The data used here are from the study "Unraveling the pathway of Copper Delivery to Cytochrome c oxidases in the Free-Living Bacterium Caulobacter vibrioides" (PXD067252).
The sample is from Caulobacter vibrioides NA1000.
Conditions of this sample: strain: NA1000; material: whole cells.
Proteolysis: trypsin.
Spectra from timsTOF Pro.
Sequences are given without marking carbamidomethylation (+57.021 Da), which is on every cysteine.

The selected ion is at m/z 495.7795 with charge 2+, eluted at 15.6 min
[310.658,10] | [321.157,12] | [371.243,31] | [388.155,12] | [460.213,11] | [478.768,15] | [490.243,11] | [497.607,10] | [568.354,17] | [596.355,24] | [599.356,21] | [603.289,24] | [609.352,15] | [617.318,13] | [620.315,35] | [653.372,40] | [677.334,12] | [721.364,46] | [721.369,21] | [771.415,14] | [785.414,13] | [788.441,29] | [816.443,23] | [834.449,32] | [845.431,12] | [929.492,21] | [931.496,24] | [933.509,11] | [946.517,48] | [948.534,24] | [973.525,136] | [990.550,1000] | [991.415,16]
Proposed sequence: RITPQGYR
Certainty: 0.99
Formula: C43H71N15O12
Monoisotopic mass: 989.5407 Da
Precursor mass error: +3.8 ppm
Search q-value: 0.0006
Organism: Caulobacter vibrioides
Observed mass: 989.544 Da
Assigned peaks: y5^2 (310.658) | y2-17 (321.157) | b3 (371.243) | a5 (568.354) | b5 (596.355) | y5-17 (603.289) | y5 (620.315) | b6 (653.372) | y6 (721.364) | a7 (788.441) | b7 (816.443) | y7 (834.449) | parent (990.550)